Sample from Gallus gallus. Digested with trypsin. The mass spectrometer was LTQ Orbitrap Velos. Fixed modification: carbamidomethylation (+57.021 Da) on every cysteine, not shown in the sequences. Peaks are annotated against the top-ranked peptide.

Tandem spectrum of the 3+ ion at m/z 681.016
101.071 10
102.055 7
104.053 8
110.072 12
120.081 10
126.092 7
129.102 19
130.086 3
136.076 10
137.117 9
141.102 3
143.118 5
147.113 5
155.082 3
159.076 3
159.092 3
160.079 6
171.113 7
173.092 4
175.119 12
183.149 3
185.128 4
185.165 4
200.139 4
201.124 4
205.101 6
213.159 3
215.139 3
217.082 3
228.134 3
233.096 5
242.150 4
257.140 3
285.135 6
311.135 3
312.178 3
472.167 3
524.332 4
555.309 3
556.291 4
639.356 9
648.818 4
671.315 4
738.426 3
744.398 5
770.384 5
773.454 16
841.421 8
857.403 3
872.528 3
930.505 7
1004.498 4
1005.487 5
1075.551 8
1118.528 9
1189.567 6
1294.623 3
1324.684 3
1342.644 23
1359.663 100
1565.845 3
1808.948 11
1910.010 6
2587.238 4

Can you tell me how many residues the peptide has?
Length: 18 residues.

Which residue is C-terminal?
Arginine, symbol R.

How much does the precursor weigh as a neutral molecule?
The neutral mass is 2040.026 Da, from (m/z − 1.00728) × 3.

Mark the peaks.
{"175.119": "y1 +R", "312.178": "y2 +H", "524.332": "y4 +LV", "639.356": "y5 +D", "738.426": "y6 +V", "1324.684": "y11", "1808.948": "y16", "1910.010": "y17 +T", "233.096": "b2 +MT", "205.101": "a2", "101.071": "imm(Q)", "102.055": "imm(E)", "104.053": "imm(M)", "110.072": "imm(H)"}

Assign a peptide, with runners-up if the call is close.
- MTGADIKLTDEQVDLVHR [99%]

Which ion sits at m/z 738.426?
The ion at m/z 738.426 is y6, corresponding to the last 6 residues (VDLVHR), charge 1+.

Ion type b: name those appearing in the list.
b2.

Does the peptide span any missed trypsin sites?
After K7; 1 in total.

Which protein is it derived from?
Ribosome biogenesis protein BOP1 (BOP1, A0A8V0XXH1), residues 269 to 286.